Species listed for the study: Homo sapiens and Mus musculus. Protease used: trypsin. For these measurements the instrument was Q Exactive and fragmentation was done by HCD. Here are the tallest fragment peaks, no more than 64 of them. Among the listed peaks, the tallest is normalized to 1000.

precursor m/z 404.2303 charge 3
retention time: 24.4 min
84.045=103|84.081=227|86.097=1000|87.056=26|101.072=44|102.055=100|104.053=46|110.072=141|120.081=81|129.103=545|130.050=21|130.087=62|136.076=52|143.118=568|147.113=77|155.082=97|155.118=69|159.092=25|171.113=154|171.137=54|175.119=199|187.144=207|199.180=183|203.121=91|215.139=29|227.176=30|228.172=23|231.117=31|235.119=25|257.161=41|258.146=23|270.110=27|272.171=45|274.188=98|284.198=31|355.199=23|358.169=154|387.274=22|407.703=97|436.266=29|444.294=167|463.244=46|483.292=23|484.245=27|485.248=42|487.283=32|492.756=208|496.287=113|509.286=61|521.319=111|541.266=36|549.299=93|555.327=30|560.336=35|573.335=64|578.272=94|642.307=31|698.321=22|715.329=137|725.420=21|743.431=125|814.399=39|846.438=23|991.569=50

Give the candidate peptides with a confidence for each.
LLGLVHDC[Carbamidomethyl]KR
Confidence in the match: 99%

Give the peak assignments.
y1+ 175.119; y3+ 463.244; y4+ 578.272; y5+ 715.329; y5++ 358.169; y6+ 814.399; y6++ 407.703; y8++ 492.756; y9++ 549.299; b2+ 227.176; b3+ 284.198; y8-NH3++ 484.245; a2+ 199.180; imm K-NH3 84.081; imm L/I 86.097; imm H 110.072

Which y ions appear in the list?
y1, y3, y4, y5, y6, y8 and y9.

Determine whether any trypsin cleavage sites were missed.
missed=1; after K9.

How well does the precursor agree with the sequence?
Computed m/z 404.2290, giving +3.2 ppm error.

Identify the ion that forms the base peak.
m/z 86.097 is labelled imm L/I, which refers to the immonium ion of leucine or isoleucine.